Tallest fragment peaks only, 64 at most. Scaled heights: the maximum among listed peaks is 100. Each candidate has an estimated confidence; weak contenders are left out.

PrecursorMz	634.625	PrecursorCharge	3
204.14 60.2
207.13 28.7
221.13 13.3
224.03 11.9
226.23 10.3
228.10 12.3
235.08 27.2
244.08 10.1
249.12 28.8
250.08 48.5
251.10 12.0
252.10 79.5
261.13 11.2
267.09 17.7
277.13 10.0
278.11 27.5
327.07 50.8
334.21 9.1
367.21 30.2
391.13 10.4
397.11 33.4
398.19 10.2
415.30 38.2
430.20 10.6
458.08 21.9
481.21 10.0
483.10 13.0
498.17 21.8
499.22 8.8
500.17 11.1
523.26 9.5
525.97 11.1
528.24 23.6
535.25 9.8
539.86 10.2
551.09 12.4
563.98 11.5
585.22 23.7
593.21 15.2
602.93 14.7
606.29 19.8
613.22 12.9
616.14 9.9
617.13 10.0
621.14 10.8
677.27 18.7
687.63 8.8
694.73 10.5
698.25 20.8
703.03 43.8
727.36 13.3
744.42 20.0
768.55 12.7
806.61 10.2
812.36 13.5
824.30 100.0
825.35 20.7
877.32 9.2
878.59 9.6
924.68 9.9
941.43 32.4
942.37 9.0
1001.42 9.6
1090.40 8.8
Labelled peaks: y2 204.14, a2 224.03, b2-NH3 235.08, y4^2+ 250.08, b2 252.10, y3 367.21, b3-H2O 397.11, b3-H2O isotope 398.19, b3 415.30, y8^2+ or y4-NH3 481.21, y4 498.17, y4 isotope 499.22, b4 528.24, b9^2+ 539.86, b5 585.22, y10^2+ 602.93, y5 613.22, b12^2+ 703.03, y6 727.36, y13^2+ 744.42, b13^2+ 768.55, b7 812.36, y7 824.30, y7 isotope 825.35, b15^2+ 878.59, b8 941.43, b8 isotope 942.37, y9 1090.40
Match: HNYIGINEHPNDMYGK (firm)
Formula: C83H120N24O26S
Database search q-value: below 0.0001
Protein match: Tyrosine--tRNA ligase 2 (tyrS2, P25151)
Stretches of unproven order: H1-N2

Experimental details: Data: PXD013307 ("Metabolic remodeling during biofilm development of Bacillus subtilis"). Species sampled: Bacillus subtilis subsp. subtilis NCIB 3610 = ATCC 6051 = DSM 10. Recorded for this sample: strain: NCIB 3610; material: pellicle biofilm cells; time: 28 h. Proteins were subjected to digestion with trypsin. Fragmented using HCD. Expect fragment mass errors of up to 0.5 m/z.